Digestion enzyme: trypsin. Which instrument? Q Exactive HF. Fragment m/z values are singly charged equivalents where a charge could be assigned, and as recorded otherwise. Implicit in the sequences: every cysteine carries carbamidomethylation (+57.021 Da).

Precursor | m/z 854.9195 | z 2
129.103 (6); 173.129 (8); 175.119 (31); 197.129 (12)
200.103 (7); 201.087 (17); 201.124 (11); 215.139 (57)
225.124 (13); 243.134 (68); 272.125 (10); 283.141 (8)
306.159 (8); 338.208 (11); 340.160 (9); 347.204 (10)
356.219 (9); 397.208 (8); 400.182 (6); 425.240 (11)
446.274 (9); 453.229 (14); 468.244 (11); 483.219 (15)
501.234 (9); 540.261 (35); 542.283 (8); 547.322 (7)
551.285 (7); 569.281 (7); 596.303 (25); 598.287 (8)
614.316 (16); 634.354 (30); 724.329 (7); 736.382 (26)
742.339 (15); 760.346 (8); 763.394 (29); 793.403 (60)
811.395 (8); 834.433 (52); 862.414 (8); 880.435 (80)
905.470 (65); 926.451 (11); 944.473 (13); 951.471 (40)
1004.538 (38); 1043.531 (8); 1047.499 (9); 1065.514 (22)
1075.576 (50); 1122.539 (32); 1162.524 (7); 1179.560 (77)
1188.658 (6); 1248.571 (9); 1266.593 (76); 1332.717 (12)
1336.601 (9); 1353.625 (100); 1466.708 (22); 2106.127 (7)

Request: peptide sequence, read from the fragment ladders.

The neutral mass of the precursor (m/z 854.9195, 2+) is 1707.824 Da.

y ladder (C-terminus first), start = water + proton (19.018):
y1 175.119: +156.101 = R
y2 306.159: +131.040 = M
y3 453.229: +147.070 = F
y4 540.261: +87.032 = S
y6 736.382: +196.121 = a gap (could be P + V, in either order)
y7 793.403: +57.021 = G
y8 880.435: +87.032 = S
y9 951.471: +71.036 = A
y10 1065.514: +114.043 = N
y11 1122.539: +57.025 = G
y12 1179.560: +57.021 = G
y13 1266.593: +87.033 = S
y14 1353.625: +87.032 = S
y15 1466.708: +113.083 = L/I
Interval from the last y ion to the full peptide (MH+): 242.12 = a gap (could be E + L/I, or K + N, in either order)

Start at 1.007 (a proton) and follow the b series from the N-terminus:
b2 243.134: +242.127 = a gap (could be E + L/I, or K + N, in either order)
b3 356.219: +113.085 = L/I

The steps fix [242.127 Da]LSSGGNASG[196.121 Da]SFMR, where a mass stands for residues that they leave open. Leu and Ile weigh the same, so both are written L.

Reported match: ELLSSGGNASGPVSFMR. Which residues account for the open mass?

EL weighs 242.127, for the gap of 242.127.
PV weighs 196.121, for the gap of 196.121.
Whole peptide: calculated 1707.825 Da, measured 1707.824.

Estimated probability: 0.99
Peak assignments: {"y1+": 175.12, "y2+": 306.16, "y3+": 453.23, "y4+": 540.26, "y6+": 736.38, "y7+": 793.40, "y8+": 880.44, "y9+": 951.47, "y10+": 1065.51, "y11+": 1122.54, "y12+": 1179.56, "y13+": 1266.59, "y14+": 1353.63, "y15+": 1466.71, "b2+": 243.13, "b3+": 356.22, "y10-H2O+": 1047.50, "y12-NH3+": 1162.52, "y13-H2O+": 1248.57, "y14-NH3+": 1336.60, "b2-H2O+": 225.12, "b3-H2O+": 338.21, "b4-H2O+": 425.24, "b9-H2O+": 811.40, "a2+": 215.14, "internal-LS-CO": 173.13, "internal-PV": 197.13, "internal-LS": 201.12}